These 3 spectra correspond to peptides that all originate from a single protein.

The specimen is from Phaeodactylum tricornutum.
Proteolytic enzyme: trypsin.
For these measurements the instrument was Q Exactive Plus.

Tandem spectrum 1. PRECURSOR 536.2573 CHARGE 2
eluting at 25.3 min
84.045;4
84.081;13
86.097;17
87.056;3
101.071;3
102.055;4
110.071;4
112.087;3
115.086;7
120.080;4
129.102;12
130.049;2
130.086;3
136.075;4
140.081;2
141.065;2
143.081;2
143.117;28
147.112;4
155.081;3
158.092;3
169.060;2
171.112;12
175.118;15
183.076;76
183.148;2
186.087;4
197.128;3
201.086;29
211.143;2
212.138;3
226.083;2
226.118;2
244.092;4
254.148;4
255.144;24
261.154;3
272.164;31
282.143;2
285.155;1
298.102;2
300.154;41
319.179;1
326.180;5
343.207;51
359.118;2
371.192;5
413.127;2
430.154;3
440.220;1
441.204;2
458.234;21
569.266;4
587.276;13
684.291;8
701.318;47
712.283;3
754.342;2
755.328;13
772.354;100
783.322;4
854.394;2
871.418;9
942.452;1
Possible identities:
1) [Acetyl]-SAVANEDAPR, probability 90%
Peaks accounted for:
ion	m/z
imm(E-H2O)	84.05
imm(N)	87.06
a1	102.06
imm(R-NH3)	112.09
b1	130.05
internal AV-CO	143.12
y1-NH3	158.09
internal AV	171.11
y1	175.12
b2-H2O	183.08
internal AN	186.09
b2	201.09
internal NE-H2O	226.08
internal NE	244.09
y2-NH3	255.14
b3-H2O	282.14
internal VAN	285.16
b3	300.15
y3-NH3	326.18
y3	343.21
internal NED	359.12
b4	371.19
internal ANED	430.15
y4-H2O	440.22
y4-NH3	441.20
y4	458.23
y5-H2O	569.27
y5	587.28
y6-NH3	684.29
y6	701.32
y7-H2O	754.34
y7-NH3	755.33
y7	772.35
y8-NH3	854.39
y8	871.42
y9	942.45

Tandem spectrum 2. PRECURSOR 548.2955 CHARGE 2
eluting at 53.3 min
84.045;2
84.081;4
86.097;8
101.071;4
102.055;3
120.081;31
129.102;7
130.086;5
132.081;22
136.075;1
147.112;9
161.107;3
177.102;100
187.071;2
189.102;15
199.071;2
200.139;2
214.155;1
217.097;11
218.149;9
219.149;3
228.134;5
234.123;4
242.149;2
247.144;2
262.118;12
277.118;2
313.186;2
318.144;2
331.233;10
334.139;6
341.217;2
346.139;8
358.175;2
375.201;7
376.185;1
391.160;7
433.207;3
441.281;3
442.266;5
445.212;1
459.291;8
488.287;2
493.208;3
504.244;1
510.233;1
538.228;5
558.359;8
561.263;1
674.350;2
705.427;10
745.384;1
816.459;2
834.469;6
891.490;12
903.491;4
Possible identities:
1) [Carbamidomethyl]-FGEFVQLAK, probability 90%
Peaks accounted for:
ion	m/z
imm(E-H2O)	84.05
imm(K-NH3)	84.08
imm(L/I)	86.10
imm(Q)	101.07
imm(E)	102.06
imm(F)	120.08
y1-H2O	129.10
y1-NH3	130.09
y1	147.11
a1	177.10
internal GE	187.07
y2-H2O	200.14
internal QL-CO	214.16
y2	218.15
internal FV-CO	219.15
internal VQ	228.13
a2	234.12
internal QL	242.15
internal FV	247.14
b2	262.12
internal EF	277.12
internal QLA	313.19
y3	331.23
internal GEF	334.14
internal VQL	341.22
internal EFV-H2O	358.18
internal FVQ	375.20
internal EFV	376.19
b3	391.16
internal GEFV	433.21
y4-H2O	441.28
y4-NH3	442.27
y4	459.29
internal FVQL	488.29
internal EFVQ	504.24
a4	510.23
b4	538.23
y5	558.36
y6	705.43
y7-H2O	816.46
y7	834.47
y8	891.49

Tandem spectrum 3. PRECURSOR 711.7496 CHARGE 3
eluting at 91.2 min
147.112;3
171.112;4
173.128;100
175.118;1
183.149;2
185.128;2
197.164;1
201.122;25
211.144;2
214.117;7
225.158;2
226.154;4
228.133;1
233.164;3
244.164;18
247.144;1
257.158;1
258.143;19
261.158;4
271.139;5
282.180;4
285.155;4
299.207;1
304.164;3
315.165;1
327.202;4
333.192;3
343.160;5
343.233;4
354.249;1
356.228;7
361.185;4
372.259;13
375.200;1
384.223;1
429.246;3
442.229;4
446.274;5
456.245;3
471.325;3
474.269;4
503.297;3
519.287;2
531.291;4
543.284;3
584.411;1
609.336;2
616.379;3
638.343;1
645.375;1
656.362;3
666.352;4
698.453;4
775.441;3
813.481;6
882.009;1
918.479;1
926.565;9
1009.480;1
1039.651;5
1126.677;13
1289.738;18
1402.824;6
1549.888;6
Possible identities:
1) SIGIGGVFLYSIIDNLVKPK, probability 99%
Peaks accounted for:
ion	m/z
y1	147.11
internal IG	171.11
a2	173.13
b2	201.12
internal GGV	214.12
y2-H2O	226.15
internal NL	228.13
internal FL-CO	233.16
y2	244.16
internal VF	247.14
b3	258.14
internal FL	261.16
internal GIGG	285.16
internal GVF	304.16
internal NLV	327.20
internal IDN	343.16
y3-H2O	354.25
internal GGVF	361.19
y3	372.26
internal DNLV	442.23
internal IIDN	456.25
y4	471.33
y5	584.41
y11(2+)	645.38
y6	698.45
y13(2+)	775.44
y7	813.48
y16(2+)	882.01
y8	926.57
y9	1039.65
y10	1126.68
y11	1289.74
y12	1402.82
y13	1549.89

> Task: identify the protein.
Phosphoenolpyruvate/phosphate translocator (Tpt1, Q84XB7).

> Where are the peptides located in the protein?
SAVANEDAPR (60-69), FGEFVQLAK (290-298), SIGIGGVFLYSIIDNLVKPK (365-384).

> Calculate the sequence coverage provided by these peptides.
The protein has 385 residues and they cover 39 of them (10%).